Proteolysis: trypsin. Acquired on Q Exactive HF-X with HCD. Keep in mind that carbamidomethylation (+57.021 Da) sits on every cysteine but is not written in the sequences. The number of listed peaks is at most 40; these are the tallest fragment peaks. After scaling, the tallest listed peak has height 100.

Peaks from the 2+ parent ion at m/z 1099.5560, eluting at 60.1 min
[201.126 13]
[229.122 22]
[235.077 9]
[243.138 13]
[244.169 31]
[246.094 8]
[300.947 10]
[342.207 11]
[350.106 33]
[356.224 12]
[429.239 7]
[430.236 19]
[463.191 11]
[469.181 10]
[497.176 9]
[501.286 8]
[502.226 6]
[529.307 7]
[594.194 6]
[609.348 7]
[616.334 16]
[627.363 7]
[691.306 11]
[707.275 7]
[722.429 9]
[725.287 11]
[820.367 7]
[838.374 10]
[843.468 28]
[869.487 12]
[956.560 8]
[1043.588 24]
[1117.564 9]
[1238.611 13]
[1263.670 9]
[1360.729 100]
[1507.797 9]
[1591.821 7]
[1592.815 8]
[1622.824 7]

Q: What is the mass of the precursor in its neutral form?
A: In daltons, 2197.097, from (m/z − 1.00728) × 2.

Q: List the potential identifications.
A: DLISM(+15.99)DFPGYSIGGLSVGEPK 99%

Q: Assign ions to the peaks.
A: 201.126 is a2; 229.122 is b2; 235.077 is internal SM(+15.99); 244.169 is y2; 342.207 is b3; 350.106 is internal SM(+15.99)D; 429.239 is b4; 430.236 is y4; 463.191 is internal ISM(+15.99)D; 497.176 is internal SM(+15.99)DF; 529.307 is y5; 616.334 is y6; 691.306 is b6; 820.367 is b7-H2O; 838.374 is b7; 843.468 is y9; 956.560 is y10; 1043.588 is y11; 1263.670 is y13; 1360.729 is y14; 1507.797 is y15; 1622.824 is y16

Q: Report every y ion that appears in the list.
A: y2, y4, y5, y6, y9, y10, y11, y13, y14, y15 and y16.

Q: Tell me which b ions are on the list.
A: b2, b3, b4, b6 and b7.

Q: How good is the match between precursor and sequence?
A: Calculated m/z 1099.5379 implies an error of +16.4 ppm.

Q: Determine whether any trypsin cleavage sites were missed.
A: None were missed.